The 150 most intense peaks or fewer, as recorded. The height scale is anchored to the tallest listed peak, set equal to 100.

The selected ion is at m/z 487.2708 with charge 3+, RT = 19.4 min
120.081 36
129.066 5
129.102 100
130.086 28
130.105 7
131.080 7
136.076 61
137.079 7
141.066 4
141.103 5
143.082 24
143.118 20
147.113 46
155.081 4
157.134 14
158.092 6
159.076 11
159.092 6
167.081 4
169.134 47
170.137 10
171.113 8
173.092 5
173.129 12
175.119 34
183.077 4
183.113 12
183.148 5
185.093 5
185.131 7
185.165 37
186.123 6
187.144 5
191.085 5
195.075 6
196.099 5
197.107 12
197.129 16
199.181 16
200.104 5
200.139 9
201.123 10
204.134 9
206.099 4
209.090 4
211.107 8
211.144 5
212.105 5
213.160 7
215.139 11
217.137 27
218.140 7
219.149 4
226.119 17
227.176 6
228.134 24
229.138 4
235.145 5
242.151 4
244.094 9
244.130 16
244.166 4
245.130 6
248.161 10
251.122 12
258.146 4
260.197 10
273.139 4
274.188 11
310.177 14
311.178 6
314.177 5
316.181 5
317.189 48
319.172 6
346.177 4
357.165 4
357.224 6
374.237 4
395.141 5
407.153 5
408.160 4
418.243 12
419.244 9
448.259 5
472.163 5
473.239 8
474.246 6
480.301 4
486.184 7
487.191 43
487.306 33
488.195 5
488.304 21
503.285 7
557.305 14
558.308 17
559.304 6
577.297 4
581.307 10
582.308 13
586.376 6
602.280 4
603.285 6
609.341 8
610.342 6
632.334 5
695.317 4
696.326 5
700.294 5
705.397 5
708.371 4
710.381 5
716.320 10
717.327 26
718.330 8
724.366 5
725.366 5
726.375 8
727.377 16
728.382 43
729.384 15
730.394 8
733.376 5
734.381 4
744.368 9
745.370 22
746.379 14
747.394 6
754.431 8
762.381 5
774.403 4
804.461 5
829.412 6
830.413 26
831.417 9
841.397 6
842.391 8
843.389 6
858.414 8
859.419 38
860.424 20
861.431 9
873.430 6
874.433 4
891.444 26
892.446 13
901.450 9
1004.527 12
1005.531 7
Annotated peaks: [(129.10, "y1-18"), (130.09, "y1-17"), (130.11, "y1-18 M+1"), (147.11, "y1"), (185.17, "a2"), (213.16, "b2"), (260.20, "y2"), (310.18, "b3-18"), (311.18, "b3-18 M+1"), (374.24, "y3"), (503.29, "y4"), (558.31, "y10-17^2+"), (733.38, "y6"), (734.38, "y6 M+1"), (873.43, "y8-18"), (874.43, "y8-18 M+1"), (891.44, "y8"), (892.45, "y8 M+1"), (1004.53, "y9"), (1005.53, "y9 M+1")]
Candidate sequences:
  LVDKIGTTEENLK 0.99
Mods: none | Formula: C63H110N16O23 | Precursor error: -1.6 ppm | Bond coverage: 8 of 12 | Order not shown by the fragments: L1-V2, D3-K4, G6-T7, T8-E9

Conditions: For digestion, trypsin was used. Spectra were acquired by HCD fragmentation; the instrument was Q Exactive HF.